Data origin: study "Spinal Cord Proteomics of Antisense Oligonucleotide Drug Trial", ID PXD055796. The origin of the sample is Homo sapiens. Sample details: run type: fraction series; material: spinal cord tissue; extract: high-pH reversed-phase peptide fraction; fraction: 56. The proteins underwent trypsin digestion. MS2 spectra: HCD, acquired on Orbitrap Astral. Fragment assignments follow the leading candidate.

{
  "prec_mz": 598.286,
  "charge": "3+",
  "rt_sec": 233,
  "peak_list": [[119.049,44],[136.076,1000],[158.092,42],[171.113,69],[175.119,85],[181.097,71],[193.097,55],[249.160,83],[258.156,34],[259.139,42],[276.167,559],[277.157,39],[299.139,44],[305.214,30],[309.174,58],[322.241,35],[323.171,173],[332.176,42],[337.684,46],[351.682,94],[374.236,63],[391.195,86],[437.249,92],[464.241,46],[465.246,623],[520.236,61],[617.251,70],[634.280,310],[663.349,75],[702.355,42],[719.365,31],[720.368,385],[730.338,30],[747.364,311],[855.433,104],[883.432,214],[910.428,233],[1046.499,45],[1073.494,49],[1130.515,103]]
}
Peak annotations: 175.12 -> y1 +R | 276.17 -> y2 +T | 391.20 -> y3 +D | 520.24 -> y4 +E | 634.28 -> y5 +N | 747.36 -> y6 +L | 910.43 -> y7 +Y | 1073.49 -> y8 +Y | 1130.52 -> y9 +G | 465.25 -> b1 +[TMTpro]-C[Carbamidomethyl] | 663.35 -> b3 +PT | 720.37 -> b4 +G | 883.43 -> b5 +Y | 1046.50 -> b6 +Y | 158.09 -> y1-NH3 | 258.16 -> y2-H2O | 259.14 -> y2-NH3 | 617.25 -> y5-NH3 | 730.34 -> y6-NH3 | 702.36 -> b4-H2O | 437.25 -> a1 | 855.43 -> a5 | 249.16 -> int YL-CO | 277.16 -> int YL | 136.08 -> imm. Y | 305.21 -> tag ion
Top hit: [TMTpro]-C[Carbamidomethyl]PTGYYLNEDTR (prob. 0.99)
Molecular formula: C71[13C]7H118N18[15N]2O26S
Theoretical neutral mass: 1791.8422 Da
Explained intensity: 84%
Bond coverage: 10 of 11
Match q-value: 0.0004
From protein: Fibrillin-1 (FBN1, P35555)
Residues: 1633-1644
Order not shown by the fragments: P2-T3